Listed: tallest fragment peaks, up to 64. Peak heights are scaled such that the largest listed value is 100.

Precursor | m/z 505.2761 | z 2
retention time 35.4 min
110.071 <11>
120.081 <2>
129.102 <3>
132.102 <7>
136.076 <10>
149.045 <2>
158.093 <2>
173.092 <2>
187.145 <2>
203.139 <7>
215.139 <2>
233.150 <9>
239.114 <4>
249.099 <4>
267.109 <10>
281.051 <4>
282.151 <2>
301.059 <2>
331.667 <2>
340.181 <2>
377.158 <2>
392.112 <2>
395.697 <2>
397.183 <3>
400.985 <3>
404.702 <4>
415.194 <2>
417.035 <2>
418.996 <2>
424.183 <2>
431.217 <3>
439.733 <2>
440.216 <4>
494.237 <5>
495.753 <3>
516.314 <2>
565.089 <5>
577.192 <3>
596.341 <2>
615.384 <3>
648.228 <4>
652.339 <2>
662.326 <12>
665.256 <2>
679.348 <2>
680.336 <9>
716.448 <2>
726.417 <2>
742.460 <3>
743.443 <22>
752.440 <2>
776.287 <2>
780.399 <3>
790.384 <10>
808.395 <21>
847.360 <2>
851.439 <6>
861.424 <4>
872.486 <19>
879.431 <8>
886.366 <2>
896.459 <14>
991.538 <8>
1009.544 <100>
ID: HEQVVERL 99%
Formula: C43H72N14O14; Calculated mass: 1008.5352 Da; Precursor mass error: +2.4 ppm; Share of listed intensity explained: 50%; Bond coverage: 5 of 7; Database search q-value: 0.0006; Protein: Kinetochore protein Spc24 (SPC24, Q8NBT2); Residues: 34-41; Taxon: Homo sapiens; Measured neutral mass: 1008.538 Da; Order taken from the database: V5-R7
Marked peaks: 1009.544 (prec) | 743.443 (y6) | 872.486 (y7) | 110.071 (H immonium) | 267.109 (b2) | 132.102 (y1) | 494.237 (b4) | 249.099 (b2-H2O) | 861.424 (b7-NH3) | 239.114 (a2) | 615.384 (y5) | 431.217 (b7-NH3 2+) | 726.417 (y6-NH3) | 377.158 (b3-H2O) | 516.314 (y4) | 439.733 (b7 2+)
Probably mixed in: EERPPAQAL, charge 2, m/z 505.77; its peaks: 203.139 (y2) | 415.194 (b3) | 596.341 (y6) | 680.336 (b6) | 752.440 (y7) | 808.395 (b7) | 879.431 (b8)

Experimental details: Organism of origin: Homo sapiens. The sample: material: primary tumor tissue (large intestine); clinical group: colorectal adenocarcinoma; extract: HLA class I peptides (W6/32 immunoprecipitation). The peptides were not produced by a protease digestion step. For these measurements the instrument was Orbitrap Ascend.